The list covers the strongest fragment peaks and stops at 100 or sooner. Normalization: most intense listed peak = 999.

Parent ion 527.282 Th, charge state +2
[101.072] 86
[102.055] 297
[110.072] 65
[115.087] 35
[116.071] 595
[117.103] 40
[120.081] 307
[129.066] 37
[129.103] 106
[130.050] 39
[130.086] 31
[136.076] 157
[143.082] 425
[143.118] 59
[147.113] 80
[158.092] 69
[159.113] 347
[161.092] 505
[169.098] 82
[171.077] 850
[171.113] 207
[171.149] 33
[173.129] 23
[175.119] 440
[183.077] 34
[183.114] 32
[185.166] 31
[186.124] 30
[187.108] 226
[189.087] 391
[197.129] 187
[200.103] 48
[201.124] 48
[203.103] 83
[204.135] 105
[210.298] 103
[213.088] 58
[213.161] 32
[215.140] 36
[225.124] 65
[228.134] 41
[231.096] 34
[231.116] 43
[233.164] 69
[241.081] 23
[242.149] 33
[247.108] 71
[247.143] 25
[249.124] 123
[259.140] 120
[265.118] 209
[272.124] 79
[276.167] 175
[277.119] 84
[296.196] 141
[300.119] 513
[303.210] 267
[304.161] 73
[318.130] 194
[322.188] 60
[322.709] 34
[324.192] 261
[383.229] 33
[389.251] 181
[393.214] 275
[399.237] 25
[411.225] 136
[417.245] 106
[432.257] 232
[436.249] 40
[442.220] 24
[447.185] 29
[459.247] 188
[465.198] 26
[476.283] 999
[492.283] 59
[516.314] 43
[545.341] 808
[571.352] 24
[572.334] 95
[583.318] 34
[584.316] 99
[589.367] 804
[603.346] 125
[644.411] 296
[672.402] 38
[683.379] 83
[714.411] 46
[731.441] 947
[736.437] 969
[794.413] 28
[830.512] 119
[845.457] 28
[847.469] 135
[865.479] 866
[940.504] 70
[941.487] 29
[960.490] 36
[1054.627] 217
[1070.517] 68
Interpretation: STEFLSLTR
Est. probability: 99%
Other contenders: none in contention
PTMs: none
Monoisotopic mass: 1052.5502 Da
Explained intensity: 49%
Bonds covered: 7 of 8
From protein: Large ribosomal subunit assembly factor BipA (bipA, O07631)
Organism: Bacillus subtilis
Cleavage: one end was not made by the enzyme
Order taken from the database: S1-T2
Ions assigned:
- y1, 175.119
- y2, 276.167
- y3, 389.251
- y4, 476.283
- y5, 589.367
- y6, 736.437
- y7, 865.479
- b2, 189.087
- b3, 318.130
- b4, 465.198
- y1-NH3, 158.092
- y2-NH3, 259.140
- y5-H2O, 571.352
- y7-H2O, 847.469
- b2-H2O, 171.077
- b3-H2O, 300.119
- b4-H2O, 447.185
- a2, 161.092
- int LS-CO, 173.129
- int LS-H2O, 183.114
- int LT-H2O, 197.129
- int LS, 201.124
- int TE-CO, 203.103
- int TE-H2O, 213.088
- int LT, 215.140
- int TE, 231.096
- int EF-CO, 249.124
- int EF, 277.119
- immonium E, 102.055
- immonium F, 120.081

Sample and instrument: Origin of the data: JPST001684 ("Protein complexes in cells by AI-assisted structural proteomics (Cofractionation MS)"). Sample organism: Bacillus subtilis subsp. subtilis str. 168. Recorded for this sample: strain: 168. Digestion: trypsin. Spectrometer: Q Exactive.